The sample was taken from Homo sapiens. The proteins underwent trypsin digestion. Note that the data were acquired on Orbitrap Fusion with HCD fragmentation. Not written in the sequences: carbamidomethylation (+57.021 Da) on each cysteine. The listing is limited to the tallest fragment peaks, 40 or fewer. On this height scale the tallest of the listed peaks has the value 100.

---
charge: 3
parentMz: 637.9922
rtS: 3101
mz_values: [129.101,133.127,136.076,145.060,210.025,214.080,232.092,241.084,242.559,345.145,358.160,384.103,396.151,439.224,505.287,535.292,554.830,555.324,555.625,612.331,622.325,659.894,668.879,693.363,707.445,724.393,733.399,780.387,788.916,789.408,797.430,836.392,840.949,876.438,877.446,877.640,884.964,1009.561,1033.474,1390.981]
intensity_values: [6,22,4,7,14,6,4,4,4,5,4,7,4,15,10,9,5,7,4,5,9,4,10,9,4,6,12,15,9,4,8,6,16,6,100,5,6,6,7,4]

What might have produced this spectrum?
SGSSQELDVK[+4.0251]PSASPQER[+6.0201]
Estimated confidence: 99%

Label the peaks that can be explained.
877.446 is y8 | 840.949 is y15^2 | 780.387 is y7 | 439.224 is y8^2 | 733.399 is y13^2 | 505.287 is y9^2 | 668.879 is y12^2 | 788.916 is y14-NH3^2 | 535.292 is y4 | 622.325 is y5 | 693.363 is y6 | 797.430 is y14^2 | 145.060 is b2 | 724.393 is y13-H2O^2 | 1009.561 is y9 | 214.080 is b3-H2O | 612.331 is y11^2 | 554.830 is y10^2 | 358.160 is int. ELD | 232.092 is b3

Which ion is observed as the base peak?
Peak at m/z 877.446, assigned y8: the last 8 residues (PSASPQER), charge 1+.

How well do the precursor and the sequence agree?
A theoretical m/z of 637.9932 puts the error at -1.6 ppm.

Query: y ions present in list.
y4, y5, y6, y7, y8, y9, y10, y11, y12, y13, y14 and y15.